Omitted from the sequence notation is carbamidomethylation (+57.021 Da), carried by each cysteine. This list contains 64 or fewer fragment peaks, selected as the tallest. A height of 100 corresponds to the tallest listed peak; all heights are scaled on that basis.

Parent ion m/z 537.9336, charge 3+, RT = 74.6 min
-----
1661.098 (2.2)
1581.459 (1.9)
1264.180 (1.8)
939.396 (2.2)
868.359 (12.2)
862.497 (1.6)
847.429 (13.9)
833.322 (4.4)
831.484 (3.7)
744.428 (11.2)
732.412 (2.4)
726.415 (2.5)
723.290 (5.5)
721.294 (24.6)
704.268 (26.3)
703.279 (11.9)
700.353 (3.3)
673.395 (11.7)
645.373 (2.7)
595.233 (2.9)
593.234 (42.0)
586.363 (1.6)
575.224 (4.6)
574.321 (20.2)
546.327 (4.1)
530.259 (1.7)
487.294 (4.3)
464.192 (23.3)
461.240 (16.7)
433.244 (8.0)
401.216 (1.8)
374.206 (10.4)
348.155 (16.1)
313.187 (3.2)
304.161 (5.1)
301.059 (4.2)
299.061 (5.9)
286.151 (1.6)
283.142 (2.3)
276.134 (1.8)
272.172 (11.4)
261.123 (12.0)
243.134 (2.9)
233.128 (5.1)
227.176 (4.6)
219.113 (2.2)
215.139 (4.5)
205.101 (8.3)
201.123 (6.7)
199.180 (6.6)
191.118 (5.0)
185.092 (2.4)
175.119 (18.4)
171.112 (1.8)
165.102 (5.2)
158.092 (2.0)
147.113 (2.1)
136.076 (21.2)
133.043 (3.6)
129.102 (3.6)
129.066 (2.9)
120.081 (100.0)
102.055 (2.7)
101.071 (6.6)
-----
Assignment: SPYIIVAFQECER
Conf.: 99%
Mods: only the fixed ones | Share of listed intensity explained: 80% | Cleavages seen: 11 of 12 | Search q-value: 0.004 | Stretches of unproven order: S1-P2
Annotation: 101.07 -> Q immonium | 102.06 -> E immonium | 120.08 -> F immonium | 133.04 -> C(cam) immonium | 136.08 -> Y immonium | 158.09 -> y1-17 | 171.11 -> int(VA) | 175.12 -> y1 | 185.09 -> b2 | 191.12 -> int(AF-28) | 199.18 -> int(II-28) | 219.11 -> int(AF) | 227.18 -> int(II) | 233.13 -> int(PY-28) | 261.12 -> int(PY) | 276.13 -> int(FQ) | 286.15 -> y2-18 | 304.16 -> y2 | 348.16 -> b3 | 374.21 -> int(PYI) | 433.24 -> a4 | 461.24 -> b4 | 464.19 -> y3 | 487.29 -> int(PYII) | 546.33 -> a5 | 574.32 -> b5 | 575.22 -> y4-18 | 586.36 -> int(PYIIV) | 593.23 -> y4 | 673.40 -> b6 | 703.28 -> y5-18 | 704.27 -> y5-17 | 721.29 -> y5 | 726.42 -> b7-18 | 744.43 -> b7 | 868.36 -> y6 | 939.40 -> y7

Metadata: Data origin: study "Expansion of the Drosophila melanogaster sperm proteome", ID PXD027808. Sampled organism(s): Drosophila melanogaster. Experimental condition: strain: w1118; material: sperm from seminal vesicles; time: 7 days old; medium: cornmeal medium. Proteolytic enzyme: trypsin. Measurements were performed with Q Exactive as the instrument.